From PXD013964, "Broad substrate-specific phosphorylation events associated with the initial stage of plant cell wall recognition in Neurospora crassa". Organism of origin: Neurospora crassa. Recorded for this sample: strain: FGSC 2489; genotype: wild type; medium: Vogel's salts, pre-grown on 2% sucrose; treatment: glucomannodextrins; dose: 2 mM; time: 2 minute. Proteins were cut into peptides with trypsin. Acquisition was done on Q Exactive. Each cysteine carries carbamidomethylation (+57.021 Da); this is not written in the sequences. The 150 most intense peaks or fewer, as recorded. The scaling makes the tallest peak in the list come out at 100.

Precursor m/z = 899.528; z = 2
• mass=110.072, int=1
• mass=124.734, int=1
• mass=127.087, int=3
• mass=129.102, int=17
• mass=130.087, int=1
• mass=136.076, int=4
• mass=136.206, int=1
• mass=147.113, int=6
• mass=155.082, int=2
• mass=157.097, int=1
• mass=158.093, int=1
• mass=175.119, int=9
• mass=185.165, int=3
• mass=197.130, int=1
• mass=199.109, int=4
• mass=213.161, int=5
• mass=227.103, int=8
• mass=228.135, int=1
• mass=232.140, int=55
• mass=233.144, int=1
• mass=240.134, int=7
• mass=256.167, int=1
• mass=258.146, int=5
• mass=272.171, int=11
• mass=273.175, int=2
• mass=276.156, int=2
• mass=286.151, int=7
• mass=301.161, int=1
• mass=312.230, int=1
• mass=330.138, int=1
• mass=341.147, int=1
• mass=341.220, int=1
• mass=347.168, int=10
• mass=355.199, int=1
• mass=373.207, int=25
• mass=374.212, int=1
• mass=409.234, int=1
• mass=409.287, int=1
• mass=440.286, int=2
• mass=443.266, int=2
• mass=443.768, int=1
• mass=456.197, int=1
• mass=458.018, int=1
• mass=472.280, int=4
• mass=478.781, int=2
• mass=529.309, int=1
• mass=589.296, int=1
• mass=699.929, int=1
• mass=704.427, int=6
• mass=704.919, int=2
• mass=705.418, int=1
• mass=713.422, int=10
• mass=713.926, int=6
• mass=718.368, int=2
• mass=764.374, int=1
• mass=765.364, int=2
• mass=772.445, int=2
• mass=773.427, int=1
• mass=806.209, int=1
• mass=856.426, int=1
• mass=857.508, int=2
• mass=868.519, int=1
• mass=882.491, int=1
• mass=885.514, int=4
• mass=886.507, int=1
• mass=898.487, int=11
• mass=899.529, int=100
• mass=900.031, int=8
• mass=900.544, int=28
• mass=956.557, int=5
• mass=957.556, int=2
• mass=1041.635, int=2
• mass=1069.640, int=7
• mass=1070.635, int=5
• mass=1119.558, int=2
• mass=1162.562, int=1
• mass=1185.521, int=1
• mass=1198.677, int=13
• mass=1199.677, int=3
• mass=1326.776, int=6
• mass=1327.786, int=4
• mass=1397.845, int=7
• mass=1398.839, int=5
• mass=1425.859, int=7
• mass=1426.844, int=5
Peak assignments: y1 +K = 147.113, y2 +E = 276.156, y3 +P = 373.207, y4 +V = 472.280, b8 = 772.445, b9 +I = 885.514, b9 2+ = 443.266, b10 +A = 956.557, b10 2+ = 478.781, b11 +L = 1069.640, b12 +E = 1198.677, b13 +K = 1326.776, b14 +V = 1425.859, b14 2+ = 713.422, y1-H2O = 129.102, y1-NH3 = 130.087, y2-H2O = 258.146, y3-H2O = 355.199, b14-H2O 2+ = 704.427, b14-NH3 2+ = 704.919, a14 = 1397.845, precursor 2+ = 899.529, internal AIA = 256.167, y3 M+1 = 374.212, b9 2+ M+1 = 443.768, b14-NH3 2+ M+1 = 705.418, b14 2+ M+1 = 713.926, precursor 2+ M+1 = 900.031, b10 M+1 = 957.556, b11 M+1 = 1070.635, b12 M+1 = 1199.677, b13 M+1 = 1327.786, a14 M+1 = 1398.839
Leading candidate: RVISSTGAIALEKVPEK (99%)
PTMs: none | Elemental formula: C79H140N22O25 | Explained intensity: 55% | Bonds covered: 9 of 16 | From protein: Dihydrolipoyl dehydrogenase (NCU02407, Q7S477) | Residues: 196-212 | Taxon: Neurospora crassa | Precursor neutral mass: 1797.041 Da | Order not shown by the fragments: R1-A8